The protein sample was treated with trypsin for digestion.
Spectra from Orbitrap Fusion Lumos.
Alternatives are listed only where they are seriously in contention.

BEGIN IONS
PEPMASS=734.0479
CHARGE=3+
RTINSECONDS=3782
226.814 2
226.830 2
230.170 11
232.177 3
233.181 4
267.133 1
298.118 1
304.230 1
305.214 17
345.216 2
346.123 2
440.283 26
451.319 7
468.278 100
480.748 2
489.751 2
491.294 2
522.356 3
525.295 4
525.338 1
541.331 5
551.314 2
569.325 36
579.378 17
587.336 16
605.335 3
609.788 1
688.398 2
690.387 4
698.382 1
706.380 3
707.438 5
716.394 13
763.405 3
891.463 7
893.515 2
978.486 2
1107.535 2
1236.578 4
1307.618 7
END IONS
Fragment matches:
y1+ +K[+304.2071] 451.319
y2+ +A 522.356
y3+ +G 579.378
y4+ +Q 707.438
y5+ +W 893.515
b1+ +[+304.2071]-W 491.294
b2+ +N 605.335
b3+ +T 706.380
b4+ +G 763.405
b5+ +Q 891.463
b6+ +S 978.486
b7+ +E 1107.535
b8+ +E 1236.578
b9+ +A 1307.618
int(SEE) 346.123
cleaved tag 305.214
Peptide: [+304.2071]-WNTGQSEEAWQGAK[+304.2071] - secure, 99%
Mods: a TMTpro tag on the N-terminus and a TMTpro tag on K14 | Formula: C85[13C]14H148N22[15N]4O30 | Calculated mass: 2199.1206 Da | Error: +0.6 ppm | Backbone bonds with an ion: 13 of 13 | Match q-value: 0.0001 | Neutral mass: 2199.122 Da